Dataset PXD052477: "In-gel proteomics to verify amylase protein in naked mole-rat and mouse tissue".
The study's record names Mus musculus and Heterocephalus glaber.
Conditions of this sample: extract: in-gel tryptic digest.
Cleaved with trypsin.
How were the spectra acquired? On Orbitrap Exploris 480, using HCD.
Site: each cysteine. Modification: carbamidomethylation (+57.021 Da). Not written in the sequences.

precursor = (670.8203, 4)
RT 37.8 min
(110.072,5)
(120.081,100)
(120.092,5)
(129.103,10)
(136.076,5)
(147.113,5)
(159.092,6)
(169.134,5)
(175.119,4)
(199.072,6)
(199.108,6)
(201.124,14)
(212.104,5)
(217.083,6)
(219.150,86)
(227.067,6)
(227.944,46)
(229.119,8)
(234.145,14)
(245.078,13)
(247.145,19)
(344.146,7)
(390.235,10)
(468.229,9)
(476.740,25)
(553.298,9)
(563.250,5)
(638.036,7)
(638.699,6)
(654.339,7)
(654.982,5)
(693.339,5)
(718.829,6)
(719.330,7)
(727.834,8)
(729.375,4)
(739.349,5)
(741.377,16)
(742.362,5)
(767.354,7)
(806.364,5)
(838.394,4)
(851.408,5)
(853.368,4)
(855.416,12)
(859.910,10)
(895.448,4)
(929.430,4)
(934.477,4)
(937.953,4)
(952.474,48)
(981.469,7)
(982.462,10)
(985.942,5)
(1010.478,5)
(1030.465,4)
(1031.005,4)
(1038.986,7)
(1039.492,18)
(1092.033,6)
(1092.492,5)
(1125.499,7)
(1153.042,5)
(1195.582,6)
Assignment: FVEDIDSGVHEKEGWPNSTYGVSK, 99%
Formula: C119H174N30O41 | Precursor error: +2.5 ppm | Intensity explained: 71% | Bond coverage: 15 of 23 | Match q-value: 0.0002
Fragment matches:
(110.072,5) <imm(H)>
(120.081,100) <imm(F)>
(120.092,5) <unassigned>
(129.103,10) <y(1)-H2O>
(136.076,5) <imm(Y)>
(147.113,5) <y(1)>
(159.092,6) <imm(W)>
(169.134,5) <unassigned>
(175.119,4) <unassigned>
(199.072,6) <unassigned>
(199.108,6) <unassigned>
(201.124,14) <int. VE-CO>
(212.104,5) <int. PN>
(217.083,6) <int. ED-CO>
(219.150,86) <a(2)>
(227.067,6) <int. ED-H2O>
(227.944,46) <unassigned>
(229.119,8) <int. VE>
(234.145,14) <y(2)>
(245.078,13) <int. ED>
(247.145,19) <b(2)>
(344.146,7) <int. VED>
(390.235,10) <y(4)>
(468.229,9) <y(9)-NH3^2+>
(476.740,25) <y(9)^2+>
(553.298,9) <y(5)>
(563.250,5) <int. PNSTY>
(638.036,7) <unassigned>
(638.699,6) <unassigned>
(654.339,7) <y(6)>
(654.982,5) <unassigned>
(693.339,5) <unassigned>
(718.829,6) <unassigned>
(719.330,7) <b(6)>
(727.834,8) <unassigned>
(729.375,4) <unassigned>
(739.349,5) <unassigned>
(741.377,16) <y(7)>
(742.362,5) <unassigned>
(767.354,7) <unassigned>
(806.364,5) <b(7)>
(838.394,4) <y(8)-NH3>
(851.408,5) <unassigned>
(853.368,4) <unassigned>
(855.416,12) <y(8)>
(859.910,10) <y(15)^2+>
(895.448,4) <unassigned>
(929.430,4) <unassigned>
(934.477,4) <unassigned>
(937.953,4) <y(17)^2+>
(952.474,48) <y(9)>
(981.469,7) <y(18)^2+>
(982.462,10) <unassigned>
(985.942,5) <unassigned>
(1010.478,5) <unassigned>
(1030.465,4) <y(19)-NH3^2+>
(1031.005,4) <unassigned>
(1038.986,7) <y(19)^2+>
(1039.492,18) <unassigned>
(1092.033,6) <unassigned>
(1092.492,5) <unassigned>
(1125.499,7) <unassigned>
(1153.042,5) <y(21)^2+>
(1195.582,6) <y(11)>